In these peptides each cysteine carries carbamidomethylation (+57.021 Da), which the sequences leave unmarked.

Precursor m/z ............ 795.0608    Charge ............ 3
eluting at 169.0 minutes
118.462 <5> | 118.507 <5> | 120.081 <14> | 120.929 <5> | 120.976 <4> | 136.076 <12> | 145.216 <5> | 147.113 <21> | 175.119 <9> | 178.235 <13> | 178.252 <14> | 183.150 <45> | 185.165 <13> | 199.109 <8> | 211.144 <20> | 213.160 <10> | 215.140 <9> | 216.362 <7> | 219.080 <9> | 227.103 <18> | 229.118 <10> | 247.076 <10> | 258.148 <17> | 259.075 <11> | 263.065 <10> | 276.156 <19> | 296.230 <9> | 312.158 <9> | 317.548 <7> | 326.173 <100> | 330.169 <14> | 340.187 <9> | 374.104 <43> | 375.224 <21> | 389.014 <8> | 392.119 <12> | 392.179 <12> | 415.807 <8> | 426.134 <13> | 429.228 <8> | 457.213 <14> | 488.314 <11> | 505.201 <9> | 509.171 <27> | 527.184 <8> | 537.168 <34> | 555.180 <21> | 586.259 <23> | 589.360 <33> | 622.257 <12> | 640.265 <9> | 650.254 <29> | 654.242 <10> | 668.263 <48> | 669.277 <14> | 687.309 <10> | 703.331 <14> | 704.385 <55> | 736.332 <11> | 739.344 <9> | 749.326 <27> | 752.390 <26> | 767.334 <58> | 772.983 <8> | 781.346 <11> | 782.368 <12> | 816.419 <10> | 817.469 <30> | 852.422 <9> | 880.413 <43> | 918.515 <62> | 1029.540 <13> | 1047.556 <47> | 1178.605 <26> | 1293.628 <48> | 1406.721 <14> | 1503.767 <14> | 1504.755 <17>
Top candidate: EM[Oxidation]DYIVLPIDMETIDTLVEK
Match probability: 99%
Mods: oxidation on M2
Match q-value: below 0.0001
Species: Caenorhabditis elegans
Observed mass: 2382.161 Da
Peaks accounted for:
m/z 326.173: int PID
m/z 918.515: y8
m/z 767.334: b6
m/z 704.385: y6
m/z 668.263: b5
m/z 1293.628: y11
m/z 1047.556: y9
m/z 183.150: int LP-CO
m/z 880.413: b7
m/z 374.104: b3-H2O
m/z 537.168: b4-H2O
m/z 589.360: y5
m/z 817.469: y7
m/z 650.254: b5-H2O
m/z 749.326: b6-H2O
m/z 752.390: y13++
m/z 1178.605: y10
m/z 586.259: int PIDME
m/z 555.180: b4
m/z 375.224: y3
m/z 147.113: y1
m/z 211.144: int LP
m/z 276.156: y2
m/z 258.148: y2-H2O
m/z 330.169: int TID
m/z 703.331: b6-CH4SO
m/z 1406.721: y12
m/z 457.213: int PIDM
m/z 1503.767: y13
m/z 426.134: int M[Oxidation]DY
m/z 1029.540: y9-H2O
m/z 185.165: int IV-CO
m/z 392.119: b3
m/z 136.076: Y immonium
m/z 259.075: b2-H2O
m/z 488.314: y4
m/z 816.419: b7-CH4SO
m/z 229.118: int ID
m/z 213.160: int IV
m/z 687.309: int PIDMET
m/z 247.076: int DM
m/z 219.080: int DM-CO
m/z 640.265: a5
m/z 215.140: int TI
m/z 852.422: a7
m/z 312.158: int TID-H2O
m/z 527.184: a4

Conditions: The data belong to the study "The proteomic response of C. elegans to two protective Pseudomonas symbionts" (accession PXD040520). Sample origin: Caenorhabditis elegans. Sample details: material: whole body; genotype: wild type; treatment: Pseudomonas lurida MYb11; time: 12 h post L4 (young adult); medium: peptone-free medium plates. Proteins were proteolysed with trypsin. Fragmentation was carried out by HCD, with Orbitrap Fusion Lumos as the instrument.